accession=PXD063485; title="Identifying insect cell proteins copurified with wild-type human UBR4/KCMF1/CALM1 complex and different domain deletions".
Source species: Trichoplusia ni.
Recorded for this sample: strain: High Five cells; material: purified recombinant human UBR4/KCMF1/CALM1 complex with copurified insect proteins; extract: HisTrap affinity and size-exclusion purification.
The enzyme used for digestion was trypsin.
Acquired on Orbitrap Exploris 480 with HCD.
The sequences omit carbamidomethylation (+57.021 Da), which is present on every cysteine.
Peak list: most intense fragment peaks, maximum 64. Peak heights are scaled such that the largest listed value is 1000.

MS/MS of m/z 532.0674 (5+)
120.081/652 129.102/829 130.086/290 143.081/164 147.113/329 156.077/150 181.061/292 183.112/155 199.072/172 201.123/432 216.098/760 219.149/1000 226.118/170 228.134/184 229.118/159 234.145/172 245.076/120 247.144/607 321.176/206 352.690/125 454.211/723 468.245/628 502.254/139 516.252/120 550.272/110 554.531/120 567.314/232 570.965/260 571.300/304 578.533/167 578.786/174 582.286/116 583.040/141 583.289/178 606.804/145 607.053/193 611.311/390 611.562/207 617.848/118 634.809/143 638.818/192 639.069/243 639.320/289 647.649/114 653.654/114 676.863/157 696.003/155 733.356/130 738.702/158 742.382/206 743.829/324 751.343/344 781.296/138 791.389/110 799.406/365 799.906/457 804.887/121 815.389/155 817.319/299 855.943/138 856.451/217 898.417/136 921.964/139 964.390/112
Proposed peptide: SQLNKDEMLNMIRHGANHVFSSK
Match probability: 99%
Bond coverage: 14 of 22
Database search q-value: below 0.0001
Organism: Trichoplusia ni
Neutral mass: 2655.301 Da
Identified fragments:
120.081/652(imm. F) 129.102/829(y1-18) 130.086/290(y1-17) 143.081/164(none) 147.113/329(y1) 156.077/150(none) 181.061/292(none) 183.112/155(none) 199.072/172(b2-17) 201.123/432(none) 216.098/760(b2) 219.149/1000(none) 226.118/170(none) 228.134/184(none) 229.118/159(none) 234.145/172(y2) 245.076/120(none) 247.144/607(none) 321.176/206(y3) 352.690/125(y6^2) 454.211/723(none) 468.245/628(y4) 502.254/139(none) 516.252/120(none) 550.272/110(none) 554.531/120(none) 567.314/232(y5) 570.965/260(y15^3) 571.300/304(y15^3 13C) 578.533/167(none) 578.786/174(none) 582.286/116(none) 583.040/141(none) 583.289/178(none) 606.804/145(none) 607.053/193(none) 611.311/390(y11-18^2) 611.562/207(none) 617.848/118(none) 634.809/143(none) 638.818/192(none) 639.069/243(none) 639.320/289(none) 647.649/114(none) 653.654/114(none) 676.863/157(y12^2) 696.003/155(y18^3) 733.356/130(none) 738.702/158(y19^3) 742.382/206(y13^2) 743.829/324(none) 751.343/344(none) 781.296/138(none) 791.389/110(none) 799.406/365(y14^2) 799.906/457(y14^2 13C) 804.887/121(none) 815.389/155(b7) 817.319/299(none) 855.943/138(y15^2) 856.451/217(y15^2 13C) 898.417/136(none) 921.964/139(none) 964.390/112(none)